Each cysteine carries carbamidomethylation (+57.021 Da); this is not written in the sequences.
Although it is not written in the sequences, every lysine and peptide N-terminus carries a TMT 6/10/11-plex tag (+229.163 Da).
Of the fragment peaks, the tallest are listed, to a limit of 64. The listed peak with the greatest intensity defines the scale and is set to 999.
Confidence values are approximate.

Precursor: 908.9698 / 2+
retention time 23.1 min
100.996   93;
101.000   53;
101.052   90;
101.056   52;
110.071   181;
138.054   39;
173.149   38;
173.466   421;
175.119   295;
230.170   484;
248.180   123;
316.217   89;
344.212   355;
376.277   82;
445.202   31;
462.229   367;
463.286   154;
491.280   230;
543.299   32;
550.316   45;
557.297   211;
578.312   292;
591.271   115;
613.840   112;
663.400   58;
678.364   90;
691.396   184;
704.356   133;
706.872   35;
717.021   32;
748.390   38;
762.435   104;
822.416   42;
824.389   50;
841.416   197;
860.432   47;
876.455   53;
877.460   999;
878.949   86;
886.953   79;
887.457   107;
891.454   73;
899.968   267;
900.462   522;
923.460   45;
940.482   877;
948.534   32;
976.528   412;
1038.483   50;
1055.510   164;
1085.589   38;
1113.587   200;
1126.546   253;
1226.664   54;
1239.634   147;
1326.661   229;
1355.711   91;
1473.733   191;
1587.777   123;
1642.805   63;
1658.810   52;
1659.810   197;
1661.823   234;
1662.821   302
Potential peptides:
#1 NFSLADVHIEGTER (high)
Modified residues: only the fixed ones
Chemical formula: C76[13C]4H126N21[15N]O26
Calculated mass: 1815.9318 Da
Explained intensity: 77%
Bonds covered: 12 of 13
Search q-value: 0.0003
From protein: NADH dehydrogenase (Ubiquinone)-like protein (CTHT_0048740, G0SB35)
Position in protein: 126-139
Organism: Chaetomium thermophilum
Order not fixed by the main ion series: T12-E13
Fragment ions:
877.460,b6
940.482,y8
900.462,parent-NH3++
230.170,cleaved tag
976.528,b7
462.229,y4
344.212,b1
175.119,y1
578.312,b3
899.968,parent-H2O++
1126.546,y10
491.280,b2
1326.661,y12
557.297,b8++
1113.587,b8
841.416,y7
1473.733,y13
691.396,b4
110.071,Imm-H
1055.510,y9
463.286,a2
1239.634,y11
704.356,y6
591.271,y5
613.840,b9++
762.435,b5
1355.711,b10
678.364,b10++
316.217,a1
663.400,a4
1226.664,b9
1038.483,y9-NH3
824.389,y7-NH3
860.432,b6-NH3
550.316,a3
923.460,y8-NH3
1085.589,a8
748.390,b12-H2O++
706.872,b11++
948.534,a7
445.202,y4-NH3

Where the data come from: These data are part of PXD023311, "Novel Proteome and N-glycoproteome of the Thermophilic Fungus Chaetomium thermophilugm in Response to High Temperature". The sample under study is from Thermochaetoides thermophila. Conditions of this sample: strain: CGMCC 3.17990; material: mycelium; medium: CCM medium; time: 3 days growth; temperature: 30, 50 and 55 °C mixed in one TMT set; fraction: 13. Proteolysis was carried out with trypsin. Measured on Q Exactive Plus (HCD).